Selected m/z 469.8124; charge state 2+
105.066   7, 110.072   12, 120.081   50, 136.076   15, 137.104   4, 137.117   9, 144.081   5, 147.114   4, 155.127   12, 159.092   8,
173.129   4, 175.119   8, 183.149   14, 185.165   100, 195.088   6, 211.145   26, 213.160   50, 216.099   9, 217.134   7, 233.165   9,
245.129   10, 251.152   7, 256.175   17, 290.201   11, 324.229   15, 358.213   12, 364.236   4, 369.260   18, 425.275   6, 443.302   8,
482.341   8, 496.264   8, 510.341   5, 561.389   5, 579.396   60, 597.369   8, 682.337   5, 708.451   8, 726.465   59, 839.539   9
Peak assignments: 155.127: y_1 +K(+8.01), 256.175: y_2 +T, 369.260: y_3 +L, 482.341: y_4 +L, 579.396: y_5 +P, 290.201: y_5(2+), 726.465: y_6 +F, 213.160: b_2 +VL, 137.117: y_1-H2O, 233.165: y_4-NH3(2+), 561.389: y_5-H2O, 708.451: y_6-H2O, 185.165: a_2, 183.149: internal-PL-CO, 211.145: internal-PL, 217.134: internal-FP-CO, 245.129: internal-FP, 324.229: internal-PLL, 358.213: internal-LFP, 425.275: internal-PLLT, 120.081: imm F
Candidate: VLFPLLTK(+8.01) 99%
Chemical formula: C41[13C]6H79N7[15N]2O10
Precursor error: +1.1 ppm
Explained intensity: 79%
Bonds covered: 6 of 7
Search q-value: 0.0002
From protein: Golgi-specific brefeldin A-resistance guanine nucleotide exchange factor 1 (GBF1, Q92538)
Position in protein: 1593-1600
Taxon: Homo sapiens
Observed mass: 937.610 Da

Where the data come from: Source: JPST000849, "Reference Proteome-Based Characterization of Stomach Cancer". In terms of species, the sample is from Homo sapiens. For digestion, trypsin was used. Fragmentation by HCD; spectra measured on Q Exactive.